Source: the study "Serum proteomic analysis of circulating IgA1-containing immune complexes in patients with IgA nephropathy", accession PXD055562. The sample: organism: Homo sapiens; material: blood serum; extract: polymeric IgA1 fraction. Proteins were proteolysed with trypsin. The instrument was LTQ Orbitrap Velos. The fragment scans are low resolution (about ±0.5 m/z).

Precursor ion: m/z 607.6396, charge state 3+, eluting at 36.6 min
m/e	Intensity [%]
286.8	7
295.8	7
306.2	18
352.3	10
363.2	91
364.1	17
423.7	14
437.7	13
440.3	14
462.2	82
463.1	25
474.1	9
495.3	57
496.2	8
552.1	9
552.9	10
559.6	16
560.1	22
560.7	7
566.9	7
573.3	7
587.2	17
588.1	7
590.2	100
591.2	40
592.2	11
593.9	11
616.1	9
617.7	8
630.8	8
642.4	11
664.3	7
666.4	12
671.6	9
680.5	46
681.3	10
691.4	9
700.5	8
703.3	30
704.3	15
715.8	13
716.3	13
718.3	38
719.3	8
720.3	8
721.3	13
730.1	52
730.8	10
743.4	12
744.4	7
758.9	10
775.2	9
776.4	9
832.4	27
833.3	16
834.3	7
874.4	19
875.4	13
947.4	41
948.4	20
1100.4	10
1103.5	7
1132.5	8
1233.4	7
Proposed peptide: PKDVFMGVDELQVGMR
Confidence: secure
Mods: none; Formula: C79H129N21O24S2; Precursor error: +0.5 ppm; Explained intensity: 78%; Bonds covered: 11 of 15; Cleavage: one end was not made by the enzyme; Residues whose order the peaks leave open: P1-V4, M15-R16
Peaks accounted for:
306.2 y2
363.2 y3
462.2 y4
590.2 y5
295.8 y5^2
703.3 y6
352.3 y6^2
832.4 y7
947.4 y8
474.1 y8^2
1103.5 y10
552.1 y10^2
617.7 y11^2
691.4 y12^2
440.3 b4
587.2 b5
718.3 b6
775.2 b7
874.4 b8
437.7 b8^2
495.3 b9^2
560.1 b10^2
680.5 b12^2
730.1 b13^2
758.9 b14^2
573.3 y5-NH3
1100.4 b10-H2O
364.1 y3+i
463.1 y4+i
588.1 b5+i
591.2 y5+i
704.3 y6+i
719.3 b6+i
833.3 y7+i
875.4 b8+i
948.4 y8+i